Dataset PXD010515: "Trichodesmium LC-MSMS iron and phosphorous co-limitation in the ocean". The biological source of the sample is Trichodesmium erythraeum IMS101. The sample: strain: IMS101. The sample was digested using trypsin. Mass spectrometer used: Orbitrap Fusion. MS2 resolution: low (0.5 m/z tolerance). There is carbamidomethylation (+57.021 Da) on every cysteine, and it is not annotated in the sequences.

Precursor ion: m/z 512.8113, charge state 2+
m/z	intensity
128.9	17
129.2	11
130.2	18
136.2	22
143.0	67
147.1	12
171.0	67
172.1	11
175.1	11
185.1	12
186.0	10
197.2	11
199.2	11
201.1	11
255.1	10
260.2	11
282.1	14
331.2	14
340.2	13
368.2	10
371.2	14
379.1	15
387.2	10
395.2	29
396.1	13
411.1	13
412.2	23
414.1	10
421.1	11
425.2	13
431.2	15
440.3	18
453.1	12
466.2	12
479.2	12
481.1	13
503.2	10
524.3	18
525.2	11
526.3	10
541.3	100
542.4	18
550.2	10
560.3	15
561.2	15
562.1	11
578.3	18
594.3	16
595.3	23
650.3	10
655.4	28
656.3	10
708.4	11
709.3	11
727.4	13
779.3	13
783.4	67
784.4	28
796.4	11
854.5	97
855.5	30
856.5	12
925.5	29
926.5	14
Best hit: VAAGANPIALK (99%)
Modified residues: none | Chemical formula: C46H81N13O13 | Error: +0.4 ppm | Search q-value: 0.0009 | Taxon: Trichodesmium erythraeum | Specificity: one end was not made by the enzyme | Stretches of unproven order: G4-A5, P7-I8
Peak annotations:
143.0 a2+
147.1 y1+
171.0 b2+
260.2 y2+
331.2 y3+
466.2 b6-H2O+
524.3 y5-NH3+
541.3 y5+
542.4 y5+ iso1
655.4 y6+
656.3 y6+ iso1
783.4 y8+
784.4 y8+ iso1
854.5 y9+
855.5 y9+ iso1
925.5 y10+
926.5 y10+ iso1